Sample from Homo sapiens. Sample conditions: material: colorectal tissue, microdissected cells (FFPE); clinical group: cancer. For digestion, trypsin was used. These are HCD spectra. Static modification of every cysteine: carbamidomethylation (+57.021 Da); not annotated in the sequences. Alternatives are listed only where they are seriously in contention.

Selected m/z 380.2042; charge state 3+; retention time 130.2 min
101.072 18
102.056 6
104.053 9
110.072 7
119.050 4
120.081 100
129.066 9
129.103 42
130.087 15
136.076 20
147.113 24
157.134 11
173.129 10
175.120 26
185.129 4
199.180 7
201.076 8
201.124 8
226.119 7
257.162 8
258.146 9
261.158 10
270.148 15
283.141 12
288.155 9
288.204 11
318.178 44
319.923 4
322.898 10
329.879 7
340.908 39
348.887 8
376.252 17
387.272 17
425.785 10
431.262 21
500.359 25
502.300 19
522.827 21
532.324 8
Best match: SSIMAFAIGNK
Confidence: very strong
Modified residues: none; Formula: C50H83N13O15S; Mass error: +4.9 ppm; Source protein: Collagen alpha-3(VI) chain (COL6A3, P12111); Protein positions: 575-585; Organism: Homo sapiens; Neutral mass: 1137.591 Da; Order taken from the database: S1-I3, M4-F6
Peak labels:
ion	m/z
y1 +K	147.113
y2 +N	261.158
y3 +G	318.178
y4 +I	431.262
y5 +A	502.300
b3 +SSI	288.155
y1-18	129.103
y1-17	130.087
b3-18	270.148
int(AI-28)	157.134
int(SI-28)	173.129
int(AI)	185.129
int(SI)	201.124
Imm-M	104.053
Imm-F	120.081